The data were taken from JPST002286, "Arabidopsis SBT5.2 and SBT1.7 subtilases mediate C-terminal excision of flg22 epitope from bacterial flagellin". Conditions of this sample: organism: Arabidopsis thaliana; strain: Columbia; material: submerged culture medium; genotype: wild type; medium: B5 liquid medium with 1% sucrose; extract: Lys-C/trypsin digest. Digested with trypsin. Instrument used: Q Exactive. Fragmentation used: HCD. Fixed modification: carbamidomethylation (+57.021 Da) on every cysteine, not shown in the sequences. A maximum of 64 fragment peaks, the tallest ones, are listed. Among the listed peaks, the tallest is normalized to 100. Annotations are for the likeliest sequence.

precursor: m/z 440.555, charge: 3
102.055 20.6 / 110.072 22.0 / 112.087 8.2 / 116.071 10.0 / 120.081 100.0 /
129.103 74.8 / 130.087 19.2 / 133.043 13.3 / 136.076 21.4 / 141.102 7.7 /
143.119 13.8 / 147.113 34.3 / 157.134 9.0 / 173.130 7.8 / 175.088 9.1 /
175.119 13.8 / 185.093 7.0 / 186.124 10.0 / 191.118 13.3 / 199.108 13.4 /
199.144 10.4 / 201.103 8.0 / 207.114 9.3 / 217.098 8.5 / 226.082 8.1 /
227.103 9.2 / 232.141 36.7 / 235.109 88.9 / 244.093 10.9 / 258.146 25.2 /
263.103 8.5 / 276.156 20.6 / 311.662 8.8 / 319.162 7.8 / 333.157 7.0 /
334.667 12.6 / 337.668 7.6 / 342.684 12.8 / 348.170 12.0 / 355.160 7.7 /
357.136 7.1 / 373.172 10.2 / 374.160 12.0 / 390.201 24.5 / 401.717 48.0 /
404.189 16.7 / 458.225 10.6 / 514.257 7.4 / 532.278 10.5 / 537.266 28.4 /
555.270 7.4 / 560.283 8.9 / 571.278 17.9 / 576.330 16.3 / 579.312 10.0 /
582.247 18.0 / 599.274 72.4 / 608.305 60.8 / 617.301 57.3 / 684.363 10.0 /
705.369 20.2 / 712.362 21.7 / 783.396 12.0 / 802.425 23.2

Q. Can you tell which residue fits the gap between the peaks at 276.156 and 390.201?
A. The gap is 114.045, which matches asparagine (N), residue mass 114.043.

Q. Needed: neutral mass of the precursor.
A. Take the m/z, subtract 1.00728, multiply what remains by 3, and you get 1318.643 Da.

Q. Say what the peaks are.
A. 147.113 (y1 +K), 276.156 (y2 +E), 390.201 (y3 +N), 537.266 (y4 +F), 608.305 (y5 +A), 374.160 (b3 +CGR), 599.274 (b6 +PAG), 712.362 (b7 +I), 783.396 (b8 +A), 129.103 (y1-H2O), 130.087 (y1-NH3), 258.146 (y2-H2O), 373.172 (y3-NH3), 357.136 (b3-NH3), 227.103 (b4-H2O++), 582.247 (b6-NH3), 348.170 (b7-NH3++), 133.043 (a1), 571.278 (a6), 684.363 (a7), 333.157 (int(AFN)), 102.055 (immonium E), 112.087 (immonium R-NH3), 120.081 (immonium F)

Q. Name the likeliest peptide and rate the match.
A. CGRPAGIAFNEK
Confidence: high

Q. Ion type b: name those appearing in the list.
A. b3, b6, b7 and b8.

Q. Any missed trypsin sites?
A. None present.